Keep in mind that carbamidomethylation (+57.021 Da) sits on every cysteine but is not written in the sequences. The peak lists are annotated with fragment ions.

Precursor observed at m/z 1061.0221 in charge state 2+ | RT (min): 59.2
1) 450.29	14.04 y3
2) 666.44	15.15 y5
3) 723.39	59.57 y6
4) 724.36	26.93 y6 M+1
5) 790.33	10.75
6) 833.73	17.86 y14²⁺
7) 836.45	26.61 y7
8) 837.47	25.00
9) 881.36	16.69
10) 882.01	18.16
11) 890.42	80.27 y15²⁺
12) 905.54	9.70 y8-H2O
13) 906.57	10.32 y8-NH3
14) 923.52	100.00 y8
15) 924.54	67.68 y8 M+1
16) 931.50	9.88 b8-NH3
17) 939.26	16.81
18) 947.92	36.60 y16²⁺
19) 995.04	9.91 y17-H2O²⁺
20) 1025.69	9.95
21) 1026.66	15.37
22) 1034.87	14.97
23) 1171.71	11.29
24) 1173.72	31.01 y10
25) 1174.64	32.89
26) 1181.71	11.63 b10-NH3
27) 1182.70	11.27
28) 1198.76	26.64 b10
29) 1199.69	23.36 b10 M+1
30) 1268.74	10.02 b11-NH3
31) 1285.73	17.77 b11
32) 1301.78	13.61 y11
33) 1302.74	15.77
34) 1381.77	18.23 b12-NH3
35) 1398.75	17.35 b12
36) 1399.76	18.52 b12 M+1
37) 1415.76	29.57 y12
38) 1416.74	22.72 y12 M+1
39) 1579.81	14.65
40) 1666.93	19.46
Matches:
1. NLDLSYNQLHSLGSEQFR - 99%
Molecular formula: C92H141N27O31
Matched intensity: 76%

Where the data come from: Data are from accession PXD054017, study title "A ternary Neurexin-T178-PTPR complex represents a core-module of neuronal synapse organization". Species listed for the study: Mus musculus and Rattus norvegicus. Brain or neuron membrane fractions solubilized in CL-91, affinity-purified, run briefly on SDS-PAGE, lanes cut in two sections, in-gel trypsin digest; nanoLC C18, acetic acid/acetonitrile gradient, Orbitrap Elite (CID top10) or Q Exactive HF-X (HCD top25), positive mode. Conditions of this sample: material: brain membrane fraction; treatment: affinity purification with anti-NRX1-3; method: Orbitrap Elite, CID top10. Enzyme: trypsin. Fragment tolerance: 0.5 m/z.